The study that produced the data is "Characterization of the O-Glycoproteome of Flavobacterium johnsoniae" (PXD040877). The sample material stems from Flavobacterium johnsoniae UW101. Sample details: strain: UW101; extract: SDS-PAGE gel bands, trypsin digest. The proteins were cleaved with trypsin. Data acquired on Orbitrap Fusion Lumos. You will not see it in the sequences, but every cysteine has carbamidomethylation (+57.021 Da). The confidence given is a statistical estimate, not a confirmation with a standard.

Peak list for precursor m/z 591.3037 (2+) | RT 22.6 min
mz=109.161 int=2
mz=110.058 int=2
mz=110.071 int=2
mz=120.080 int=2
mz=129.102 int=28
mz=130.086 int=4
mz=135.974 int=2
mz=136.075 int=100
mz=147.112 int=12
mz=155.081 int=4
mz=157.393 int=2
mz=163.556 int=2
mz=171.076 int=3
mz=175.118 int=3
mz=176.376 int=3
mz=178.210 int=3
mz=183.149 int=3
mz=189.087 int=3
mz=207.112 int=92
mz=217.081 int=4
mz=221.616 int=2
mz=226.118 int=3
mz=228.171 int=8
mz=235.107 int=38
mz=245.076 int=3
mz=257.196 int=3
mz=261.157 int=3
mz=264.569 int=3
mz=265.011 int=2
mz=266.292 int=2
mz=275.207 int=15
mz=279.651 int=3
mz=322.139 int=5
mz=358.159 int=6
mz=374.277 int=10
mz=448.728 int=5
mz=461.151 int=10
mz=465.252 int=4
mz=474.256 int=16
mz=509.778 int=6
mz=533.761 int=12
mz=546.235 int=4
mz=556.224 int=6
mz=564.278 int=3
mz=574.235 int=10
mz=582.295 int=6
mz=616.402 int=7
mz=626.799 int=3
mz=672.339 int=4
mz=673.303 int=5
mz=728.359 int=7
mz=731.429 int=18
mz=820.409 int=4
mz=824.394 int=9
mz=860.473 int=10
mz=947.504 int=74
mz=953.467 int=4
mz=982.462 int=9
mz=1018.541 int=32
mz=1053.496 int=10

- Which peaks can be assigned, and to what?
  m/z 129.10: y1-H2O
m/z 130.09: y1-NH3
m/z 136.08: imm. Y
m/z 147.11: y1
m/z 189.09: internal SE-CO
m/z 207.11: a2
m/z 217.08: internal SE
m/z 228.17: internal VK
m/z 235.11: b2
m/z 245.08: internal ED
m/z 257.20: y2-H2O
m/z 275.21: y2
m/z 322.14: b3
m/z 358.16: internal DEI
m/z 374.28: y3
m/z 461.15: internal SEDE
m/z 465.25: y8-H2O++
m/z 474.26: y8++
m/z 509.78: y9++
m/z 582.30: precursor-H2O++
m/z 616.40: y5
m/z 731.43: y6
m/z 860.47: y7
m/z 947.50: y8
m/z 1018.54: y9

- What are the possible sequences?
  YASEDEIVKK (99%)

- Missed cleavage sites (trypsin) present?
  No cut occurred after K9, so the count is 1.

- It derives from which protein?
  4Fe-4S ferredoxin, iron-sulfur binding domain protein (Fjoh_2539, A5FGW2), residues 320 to 329.

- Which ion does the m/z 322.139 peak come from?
  m/z 322.139 is b3: the first 3 residues (YAS), charge 1+.